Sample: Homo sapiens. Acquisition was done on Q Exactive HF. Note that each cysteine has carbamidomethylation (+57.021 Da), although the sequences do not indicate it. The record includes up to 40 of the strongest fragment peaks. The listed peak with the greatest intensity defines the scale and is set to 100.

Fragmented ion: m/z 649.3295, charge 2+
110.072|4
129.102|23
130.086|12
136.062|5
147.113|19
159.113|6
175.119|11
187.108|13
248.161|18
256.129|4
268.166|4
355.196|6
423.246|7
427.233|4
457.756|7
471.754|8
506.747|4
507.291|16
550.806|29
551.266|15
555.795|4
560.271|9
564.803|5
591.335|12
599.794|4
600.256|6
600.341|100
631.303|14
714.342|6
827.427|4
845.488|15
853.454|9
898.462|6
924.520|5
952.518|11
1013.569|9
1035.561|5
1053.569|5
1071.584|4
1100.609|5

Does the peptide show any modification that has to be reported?
Yep: phosphorylation on S3.

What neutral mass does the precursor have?
With 1.00728 as the proton mass, (m/z − 1.00728) × 2 = 1296.644 Da.

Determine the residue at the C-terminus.
Lysine, written K.

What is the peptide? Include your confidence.
VSS[Phospho]MPIELLTK (almost certain, 99%)

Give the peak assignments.
mz,ion
129.102,y1-H2O+
130.086,y1-NH3+
147.113,y1+
159.113,a2+
187.108,b2+
248.161,y2+
256.129,b3-H3PO4+
507.291,y9-H3PO4++
550.806,y10-H3PO4++
599.794,y10++
600.341,prec-H3PO4++
952.518,b9-H3PO4+
1013.569,y9-H3PO4+
1053.569,b10-H3PO4+
1100.609,y10-H3PO4+